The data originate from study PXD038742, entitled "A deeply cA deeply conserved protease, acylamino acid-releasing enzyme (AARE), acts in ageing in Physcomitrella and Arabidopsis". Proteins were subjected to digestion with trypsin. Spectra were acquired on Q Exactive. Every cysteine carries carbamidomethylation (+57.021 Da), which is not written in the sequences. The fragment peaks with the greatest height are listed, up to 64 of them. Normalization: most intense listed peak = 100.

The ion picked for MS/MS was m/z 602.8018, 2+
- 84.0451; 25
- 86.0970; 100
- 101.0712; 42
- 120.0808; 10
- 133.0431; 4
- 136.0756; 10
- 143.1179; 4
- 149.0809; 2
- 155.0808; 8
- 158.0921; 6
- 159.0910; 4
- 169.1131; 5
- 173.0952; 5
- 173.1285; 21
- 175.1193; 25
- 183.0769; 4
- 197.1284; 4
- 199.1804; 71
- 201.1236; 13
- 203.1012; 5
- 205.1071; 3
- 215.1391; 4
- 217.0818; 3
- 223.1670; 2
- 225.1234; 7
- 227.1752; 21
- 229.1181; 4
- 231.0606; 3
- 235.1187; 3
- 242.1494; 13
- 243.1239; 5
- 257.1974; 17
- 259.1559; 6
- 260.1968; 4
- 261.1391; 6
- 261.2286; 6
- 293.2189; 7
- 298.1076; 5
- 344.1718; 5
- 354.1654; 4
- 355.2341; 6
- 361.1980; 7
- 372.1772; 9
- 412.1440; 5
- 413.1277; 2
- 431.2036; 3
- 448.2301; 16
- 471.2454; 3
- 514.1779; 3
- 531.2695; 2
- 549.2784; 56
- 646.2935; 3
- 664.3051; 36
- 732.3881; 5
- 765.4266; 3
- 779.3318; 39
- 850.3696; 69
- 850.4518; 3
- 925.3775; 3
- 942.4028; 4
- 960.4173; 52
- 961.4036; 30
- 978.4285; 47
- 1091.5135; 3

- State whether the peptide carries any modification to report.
  No, none to report.

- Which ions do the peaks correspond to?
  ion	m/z
immonium Q-NH3	84.0451
immonium L/I	86.0970
immonium Q	101.0712
y1-NH3	158.0921
immonium W	159.0910
y1	175.1193
a2	199.1804
internal DT	217.0818
b2	227.1752
internal DD	231.0606
internal LQ	242.1494
y2-NH3	344.1718
b3	355.2341
y2	361.1980
y3-NH3	431.2036
y3	448.2301
y4-H2O	531.2695
y4	549.2784
y5-H2O	646.2935
y5	664.3051
y6	779.3318
y7	850.3696
y8-H2O	960.4173
y8-NH3	961.4036
y8	978.4285
y9	1091.5135

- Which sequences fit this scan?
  {"LLQADDTSWR": "99%"}

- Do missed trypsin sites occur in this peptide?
  There are none.